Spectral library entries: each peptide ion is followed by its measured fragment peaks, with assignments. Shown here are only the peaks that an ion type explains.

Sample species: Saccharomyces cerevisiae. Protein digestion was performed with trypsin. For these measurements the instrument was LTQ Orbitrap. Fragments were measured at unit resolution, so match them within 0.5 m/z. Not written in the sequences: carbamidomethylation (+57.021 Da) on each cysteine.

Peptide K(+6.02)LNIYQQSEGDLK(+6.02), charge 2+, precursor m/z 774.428
* 1301.59: 7 [y11 isotope]
* 1300.68: 25 [y11]
* 1283.65: 28 [b11 isotope]
* 1282.51: 100 [b11]
* 1265.60: 10 [b11-NH3]
* 1264.61: 6 [b11-H2O]
* 1186.61: 15 [y10]
* 1110.48: 18 [b9]
* 1074.50: 9 [y9 isotope]
* 1073.58: 57 [y9]
* 981.67: 5 [b8]
* 910.60: 13 [y8]
* 893.47: 15 [y8-NH3]
* 892.37: 5 [y8-H2O]
* 878.54: 8 [b7-NH3 isotope]
* 877.37: 29 [b7-NH3]
* 782.46: 4 [y7]
* 765.39: 34 [prec-H2O++]
* 764.33: 9 [y7-H2O]
* 748.37: 16 [b6-H2O]
* 654.32: 16 [y6]
* 638.46: 7 [b5]
* 636.40: 5 [y6-H2O]
* 567.35: 3 [y5]
* 475.34: 9 [b4]
* 458.43: 6 [b4-NH3]
* 438.43: 8 [y4]
* 266.26: 18 [y2]
Reliability: 99%